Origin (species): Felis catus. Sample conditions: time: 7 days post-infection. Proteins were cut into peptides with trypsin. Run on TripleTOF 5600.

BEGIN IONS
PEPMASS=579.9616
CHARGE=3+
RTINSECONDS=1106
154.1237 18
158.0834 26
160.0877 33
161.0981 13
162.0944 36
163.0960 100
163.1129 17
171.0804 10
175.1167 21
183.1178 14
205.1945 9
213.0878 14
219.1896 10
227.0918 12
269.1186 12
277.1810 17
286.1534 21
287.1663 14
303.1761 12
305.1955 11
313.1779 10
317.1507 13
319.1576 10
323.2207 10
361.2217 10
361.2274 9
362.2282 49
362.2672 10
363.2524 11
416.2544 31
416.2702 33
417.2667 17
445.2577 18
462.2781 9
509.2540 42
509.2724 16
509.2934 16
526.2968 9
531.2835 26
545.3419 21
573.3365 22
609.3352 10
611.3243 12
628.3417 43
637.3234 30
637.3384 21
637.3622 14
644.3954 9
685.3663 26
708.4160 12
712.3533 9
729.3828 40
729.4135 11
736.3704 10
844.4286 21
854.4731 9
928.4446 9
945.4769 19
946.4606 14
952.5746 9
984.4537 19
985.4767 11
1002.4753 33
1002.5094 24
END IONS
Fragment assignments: {"175.1167": "y1", "303.1761": "y2", "416.2544": "y3", "531.2835": "y4", "628.3417": "y5", "729.3828": "y6", "844.4286": "y7", "945.4769": "y8", "1002.4753": "y9", "362.2282": "b1", "509.2724": "b2", "637.3234": "b3", "286.1534": "y2-NH3", "611.3243": "y5-NH3", "712.3533": "y6-NH3", "928.4446": "y8-NH3", "984.4537": "y9-H2O", "985.4767": "y9-NH3", "729.4135": "b5-CH4SO", "609.3352": "a3"}
Proposed peptides: {"[iTRAQ8plex]-GM[Oxidation]QVGTDTPDIQR": "99%"}
Elemental formula: C64[13C]7H120N21[15N]O26S
Bond coverage: 12 of 12
Protein's organism: Felis catus